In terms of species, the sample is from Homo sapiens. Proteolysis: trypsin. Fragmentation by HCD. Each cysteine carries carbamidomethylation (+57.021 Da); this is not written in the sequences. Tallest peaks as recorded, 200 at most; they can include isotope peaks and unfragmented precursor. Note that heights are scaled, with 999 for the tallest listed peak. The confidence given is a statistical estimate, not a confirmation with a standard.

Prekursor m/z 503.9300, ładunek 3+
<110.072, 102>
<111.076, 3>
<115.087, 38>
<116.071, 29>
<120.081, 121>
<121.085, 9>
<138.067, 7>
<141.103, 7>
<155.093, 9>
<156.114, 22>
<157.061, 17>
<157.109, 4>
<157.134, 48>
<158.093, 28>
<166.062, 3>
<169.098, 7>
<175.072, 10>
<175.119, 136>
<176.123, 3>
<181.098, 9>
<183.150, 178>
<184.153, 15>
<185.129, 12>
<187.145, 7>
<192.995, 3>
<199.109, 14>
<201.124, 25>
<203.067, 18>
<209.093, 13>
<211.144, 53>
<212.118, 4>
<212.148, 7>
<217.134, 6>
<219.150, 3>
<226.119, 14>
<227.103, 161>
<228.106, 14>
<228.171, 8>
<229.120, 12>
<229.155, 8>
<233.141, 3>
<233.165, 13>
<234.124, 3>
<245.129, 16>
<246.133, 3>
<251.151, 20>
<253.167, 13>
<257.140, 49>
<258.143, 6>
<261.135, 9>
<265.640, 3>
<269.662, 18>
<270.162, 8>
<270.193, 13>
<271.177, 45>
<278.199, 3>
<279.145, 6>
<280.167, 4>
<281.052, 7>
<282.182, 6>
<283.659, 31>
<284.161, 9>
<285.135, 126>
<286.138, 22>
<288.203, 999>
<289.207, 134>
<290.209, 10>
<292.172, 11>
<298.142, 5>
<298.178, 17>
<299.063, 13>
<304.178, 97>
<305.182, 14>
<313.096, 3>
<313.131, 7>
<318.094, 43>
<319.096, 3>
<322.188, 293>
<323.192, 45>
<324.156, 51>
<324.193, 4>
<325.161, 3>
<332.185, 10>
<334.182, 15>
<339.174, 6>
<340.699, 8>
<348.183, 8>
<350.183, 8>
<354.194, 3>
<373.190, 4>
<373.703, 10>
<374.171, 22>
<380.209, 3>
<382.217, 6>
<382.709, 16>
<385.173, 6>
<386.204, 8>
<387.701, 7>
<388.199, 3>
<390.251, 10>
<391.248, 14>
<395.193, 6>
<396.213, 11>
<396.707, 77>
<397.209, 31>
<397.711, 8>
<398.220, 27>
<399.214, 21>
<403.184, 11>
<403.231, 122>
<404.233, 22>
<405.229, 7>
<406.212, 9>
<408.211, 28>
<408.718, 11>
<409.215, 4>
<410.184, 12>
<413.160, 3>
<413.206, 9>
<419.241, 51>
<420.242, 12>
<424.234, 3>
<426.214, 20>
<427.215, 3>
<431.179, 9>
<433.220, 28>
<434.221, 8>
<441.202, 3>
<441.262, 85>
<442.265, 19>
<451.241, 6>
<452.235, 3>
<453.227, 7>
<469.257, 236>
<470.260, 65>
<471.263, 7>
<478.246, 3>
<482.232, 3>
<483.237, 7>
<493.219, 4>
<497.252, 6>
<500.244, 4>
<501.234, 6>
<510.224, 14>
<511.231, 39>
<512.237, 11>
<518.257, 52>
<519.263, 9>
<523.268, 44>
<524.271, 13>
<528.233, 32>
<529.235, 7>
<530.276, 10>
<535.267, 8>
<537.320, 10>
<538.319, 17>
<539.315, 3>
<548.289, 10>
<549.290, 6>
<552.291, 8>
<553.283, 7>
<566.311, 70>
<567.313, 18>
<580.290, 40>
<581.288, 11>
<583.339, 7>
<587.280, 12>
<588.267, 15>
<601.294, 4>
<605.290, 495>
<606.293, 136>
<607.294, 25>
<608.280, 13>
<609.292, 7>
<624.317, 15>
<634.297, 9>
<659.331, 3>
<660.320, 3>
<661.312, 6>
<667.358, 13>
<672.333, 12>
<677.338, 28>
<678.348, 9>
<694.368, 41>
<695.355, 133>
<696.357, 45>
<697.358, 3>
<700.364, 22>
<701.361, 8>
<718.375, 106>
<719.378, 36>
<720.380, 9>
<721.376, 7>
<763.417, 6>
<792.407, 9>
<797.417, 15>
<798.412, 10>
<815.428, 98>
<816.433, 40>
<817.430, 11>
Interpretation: AIHFPQ(deam)PLSDDIR
Assignment confidence: 98%
Mods: deamidation on Q6
Elemental formula: C68H104N18O21
Precursor mass error: +3.9 ppm
Share of listed intensity explained: 84%
Cleavages seen: 11 of 12
Source protein: Glucokinase regulatory protein (GCKR, Q14397)
Taxon: Homo sapiens
Measured neutral mass: 1508.768 Da
Annotated peaks:
175.119 → y(1) +R
288.203 → y(2) +I
403.231 → y(3) +D
518.257 → y(4) +D
605.290 → y(5) +S
718.375 → y(6) +L
815.428 → y(7) +P
185.129 → b(2) +AI
322.188 → b(3) +H
469.257 → b(4) +F
566.311 → b(5) +P
283.659 → b(5)++
695.355 → b(6) +Q(deam)
348.183 → b(6)++
792.407 → b(7) +P
396.707 → b(7)++
157.109 → y(1)-H2O
158.093 → y(1)-NH3
270.193 → y(2)-H2O
271.177 → y(2)-NH3
386.204 → y(3)-NH3
500.244 → y(4)-H2O
501.234 → y(4)-NH3
587.280 → y(5)-H2O
588.267 → y(5)-NH3
700.364 → y(6)-H2O
797.417 → y(7)-H2O
399.214 → y(7)-H2O++
304.178 → b(3)-H2O
451.241 → b(4)-H2O
677.338 → b(6)-H2O
339.174 → b(6)-H2O++
387.701 → b(7)-H2O++
659.331 → b(12)-H2O++
157.134 → a(2)
441.262 → a(4)
667.358 → a(6)
175.072 → int SD-CO
183.150 → int PL-CO
199.109 → int PQ(deam)-CO
201.124 → int LS
203.067 → int SD
211.144 → int PL
217.134 → int FP-CO
227.103 → int PQ(deam)
229.120 → int DI
245.129 → int FP
251.151 → int IH
257.140 → int HF-CO
280.167 → int PLS-H2O
285.135 → int HF
298.178 → int PLS
318.094 → int SDD
324.156 → int PQ(deam)P
374.171 → int FPQ(deam)
398.220 → int IHF
413.206 → int PLSD
431.179 → int LSDD
511.231 → int HFPQ(deam)
524.271 → int PQ(deam)PLS
528.233 → int PLSDD
110.072 → immonium H
120.081 → immonium F
111.076 → immonium H iso1
121.085 → immonium F iso1
176.123 → y(1) iso1
184.153 → int PL-CO iso1
212.148 → int PL iso1
228.106 → int PQ(deam) iso1
246.133 → int FP iso1
258.143 → int HF-CO iso1
284.161 → b(5)++ iso1
286.138 → int HF iso1
289.207 → y(2) iso1
290.209 → y(2) iso2
305.182 → b(3)-H2O iso1
319.096 → int SDD iso1
323.192 → b(3) iso1
324.193 → b(3) iso2
325.161 → int PQ(deam)P iso1
388.199 → b(7)-H2O++ iso1
397.209 → b(7)++ iso1
397.711 → b(7)++ iso2
404.233 → y(3) iso1
442.265 → a(4) iso1
470.260 → b(4) iso1
471.263 → b(4) iso2
512.237 → int HFPQ(deam) iso1
519.263 → y(4) iso1
529.235 → int PLSDD iso1
567.313 → b(5) iso1
606.293 → y(5) iso1
607.294 → y(5) iso2
696.357 → b(6) iso1
697.358 → b(6) iso2
701.361 → y(6)-H2O iso1
719.378 → y(6) iso1
720.380 → y(6) iso2
816.433 → y(7) iso1
817.430 → y(7) iso2